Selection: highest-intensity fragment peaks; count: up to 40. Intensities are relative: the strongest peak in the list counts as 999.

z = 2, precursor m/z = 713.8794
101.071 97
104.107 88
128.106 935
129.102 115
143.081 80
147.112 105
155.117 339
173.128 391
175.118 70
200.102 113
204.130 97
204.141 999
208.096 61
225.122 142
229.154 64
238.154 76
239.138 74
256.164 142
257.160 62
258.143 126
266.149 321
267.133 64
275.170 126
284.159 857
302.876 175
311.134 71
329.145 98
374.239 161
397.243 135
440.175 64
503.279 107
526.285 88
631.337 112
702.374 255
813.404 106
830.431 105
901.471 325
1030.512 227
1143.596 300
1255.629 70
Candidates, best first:
1. (ac)-LQLEAQAQEVQK (medium)
Ions assigned:
  147.112 y1
  275.170 y2
  374.239 y3
  503.279 y4
  631.337 y5
  702.374 y6
  830.431 y7
  901.471 y8
  1030.512 y9
  1143.596 y10
  284.159 b2
  397.243 b3
  526.285 b4
  129.102 y1-H2O
  257.160 y2-H2O
  258.143 y2-NH3
  813.404 y7-NH3
  266.149 b2-H2O
  267.133 b2-NH3
  128.106 a1
  256.164 a2
  200.102 AQ internal
  311.134 EAQ-H2O internal
  329.145 EAQ internal
  101.071 immonium Q

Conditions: The sample was prepared from Mus musculus. Sample details: genotype: wild type; treatment: anti-DBT antibody pull-down. Protease used: trypsin. The instrument was Q Exactive, and the fragmentation method was HCD.